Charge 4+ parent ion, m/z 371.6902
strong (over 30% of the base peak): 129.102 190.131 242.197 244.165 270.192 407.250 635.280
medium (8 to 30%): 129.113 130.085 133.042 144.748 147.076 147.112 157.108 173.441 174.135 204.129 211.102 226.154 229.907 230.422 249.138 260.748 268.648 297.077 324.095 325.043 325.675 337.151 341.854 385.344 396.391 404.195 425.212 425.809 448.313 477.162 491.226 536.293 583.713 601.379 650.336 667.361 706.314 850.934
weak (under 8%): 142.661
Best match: RIHENKAGSSC(cam)PK, 99%
Explained intensity: 59%; Cleavages seen: 10 of 12; Stretches of unproven order: R1-I2, G8-S9
Marked peaks: y1 147.112, y2 244.165, y3 404.195, y4 491.226, y6 635.280, y7 706.314, b2 270.192, b3 407.250, b3^2 204.129, b4 536.293, b4^2 268.648, b5 650.336, b5^2 325.675, y1-H2O 129.102, y1-NH3 130.085, y2-H2O 226.154, a1 129.113, a2 242.197, imm(C(cam)) 133.042

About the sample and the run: Organism(s): Flavobacterium johnsoniae UW101. Conditions of this sample: strain: UW101; extract: SDS-PAGE gel bands, trypsin digest. Peptides were generated by digestion with trypsin. MS used: Orbitrap Fusion Lumos.